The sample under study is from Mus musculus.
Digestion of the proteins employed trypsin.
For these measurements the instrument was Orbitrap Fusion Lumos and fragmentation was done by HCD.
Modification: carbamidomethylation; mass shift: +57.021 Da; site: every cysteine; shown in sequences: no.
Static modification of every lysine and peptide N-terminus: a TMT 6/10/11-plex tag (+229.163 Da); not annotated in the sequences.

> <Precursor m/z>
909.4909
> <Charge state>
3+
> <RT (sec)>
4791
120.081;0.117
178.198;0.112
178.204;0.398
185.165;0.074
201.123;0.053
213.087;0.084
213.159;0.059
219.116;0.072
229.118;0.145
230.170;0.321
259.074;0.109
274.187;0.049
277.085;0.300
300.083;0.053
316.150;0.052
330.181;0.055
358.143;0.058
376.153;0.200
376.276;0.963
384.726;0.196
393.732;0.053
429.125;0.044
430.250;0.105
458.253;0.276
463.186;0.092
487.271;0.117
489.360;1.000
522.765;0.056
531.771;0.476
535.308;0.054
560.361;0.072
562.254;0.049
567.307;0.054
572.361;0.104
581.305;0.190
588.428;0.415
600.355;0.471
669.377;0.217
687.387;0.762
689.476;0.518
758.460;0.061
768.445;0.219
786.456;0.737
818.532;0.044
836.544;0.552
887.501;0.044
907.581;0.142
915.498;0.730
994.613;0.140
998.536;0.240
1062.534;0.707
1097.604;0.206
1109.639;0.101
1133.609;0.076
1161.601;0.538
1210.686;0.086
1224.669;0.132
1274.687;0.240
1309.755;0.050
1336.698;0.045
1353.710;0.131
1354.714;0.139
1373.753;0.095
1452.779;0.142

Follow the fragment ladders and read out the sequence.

Converting the precursor at m/z 909.4909 (3+) to neutral mass gives 2725.451 Da.

y series, reading in from the C-terminus, initial value water plus a proton (19.018):
y1 376.276: +357.258 = K(+229.16)
y2 489.360: +113.084 = L/I
y3 588.428: +99.068 = V
y4 689.476: +101.048 = T
y5 836.544: +147.068 = F
y6 907.581: +71.037 = A
y7 994.613: +87.032 = S
y8 1109.639: +115.026 = D
y9 1224.669: +115.030 = D
y10 1353.710: +129.041 = E
y11 1452.779: +99.069 = V
MH+ exceeds the last y ion by 1273.68, corresponding to a stretch that the mass alone does not identify

Take a proton (1.007) as the start and read the b series from the N-terminus:
b2 430.250: +429.243 = a gap that may be A + E, after taking off the terminal +229.16 (this step gives no order)
b3 487.271: +57.021 = G
b4 600.355: +113.084 = L/I
b5 687.387: +87.032 = S
b6 786.456: +99.069 = V
b7 915.498: +129.042 = E
b8 1062.534: +147.036 = M(+15.99)
b9 1161.601: +99.067 = V
b10 1274.687: +113.086 = L/I
b11 1373.753: +99.066 = V

Putting the steps together: <429.243>GLSVEM(ox)VLVEDDSAFTVLK. This is not a full sequence. Mass does not tell L from I, so L stands for either.

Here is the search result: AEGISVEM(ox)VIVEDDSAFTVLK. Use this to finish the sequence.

- (tmt)-AE: calculated 429.243, observed 429.243
The whole peptide comes to 2725.450 Da, against 2725.451 measured.

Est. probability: 0.99
Annotated peaks: 376.28 y1, 489.36 y2, 588.43 y3, 689.48 y4, 836.54 y5, 907.58 y6, 994.61 y7, 1109.64 y8, 1224.67 y9, 1353.71 y10, 1452.78 y11, 430.25 b2, 487.27 b3, 600.36 b4, 687.39 b5, 786.46 b6, 915.50 b7, 1062.53 b8, 1161.60 b9, 1274.69 b10, 1373.75 b11, 818.53 y5-H2O, 669.38 b5-H2O, 768.45 b6-H2O, 998.54 b8-CH4SO, 1097.60 b9-CH4SO, 1210.69 b10-CH4SO, 1309.76 b11-CH4SO, 572.36 a4, 758.46 a6, 887.50 a7, 1133.61 a9, 185.17 internal VI-CO, 201.12 internal IS, 213.16 internal VI, 229.12 internal VE, 259.07 internal EM(ox)-H2O, 277.09 internal EM(ox), 316.15 internal SVE, 358.14 internal VEM(ox)-H2O, 376.15 internal VEM(ox), 463.19 internal SVEM(ox), 120.08 immonium F, 230.17 intact tag, 1354.71 y10 iso1